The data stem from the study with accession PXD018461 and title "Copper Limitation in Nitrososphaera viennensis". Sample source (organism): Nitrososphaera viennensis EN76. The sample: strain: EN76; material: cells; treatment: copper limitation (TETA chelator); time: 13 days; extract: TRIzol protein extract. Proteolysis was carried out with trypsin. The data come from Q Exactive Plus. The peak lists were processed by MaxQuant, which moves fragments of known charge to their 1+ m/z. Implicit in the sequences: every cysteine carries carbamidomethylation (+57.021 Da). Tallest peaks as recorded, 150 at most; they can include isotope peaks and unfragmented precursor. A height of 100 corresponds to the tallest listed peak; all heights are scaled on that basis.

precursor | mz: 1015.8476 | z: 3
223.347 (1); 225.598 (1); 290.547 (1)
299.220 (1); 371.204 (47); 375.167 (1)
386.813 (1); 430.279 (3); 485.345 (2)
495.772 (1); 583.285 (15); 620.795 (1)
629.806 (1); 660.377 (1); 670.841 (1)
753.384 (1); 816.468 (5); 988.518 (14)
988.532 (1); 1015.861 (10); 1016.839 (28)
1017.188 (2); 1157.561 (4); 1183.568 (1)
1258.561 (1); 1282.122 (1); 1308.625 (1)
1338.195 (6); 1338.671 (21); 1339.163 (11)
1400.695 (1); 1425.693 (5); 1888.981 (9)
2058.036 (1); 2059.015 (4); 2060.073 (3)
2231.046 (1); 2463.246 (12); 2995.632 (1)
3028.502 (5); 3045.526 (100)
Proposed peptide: RVDPDGIFAADTVFVPLEDGDRTEALAR
Probability: 90%
Close rivals: nothing close
Molecular formula: C133H209N37O45
Calculated monoisotopic mass: 3044.5203 Da
Mass error: +0.2 ppm
Bond coverage: 10 of 27
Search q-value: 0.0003
Neutral mass: 3044.521 Da
What each peak is:
- b3, 371.204
- y4, 430.279
- b5, 583.285
- b12-H2O 2+, 620.795
- b12 2+, 629.806
- y6, 660.377
- b7, 753.384
- y7, 816.468
- y9, 988.518
- b11, 1157.561
- b24 2+, 1308.625
- b26 2+, 1400.695
- y13-NH3, 1425.693
- y17, 1888.981
- b19, 2058.036
- y23, 2463.246
- precursor, 3045.526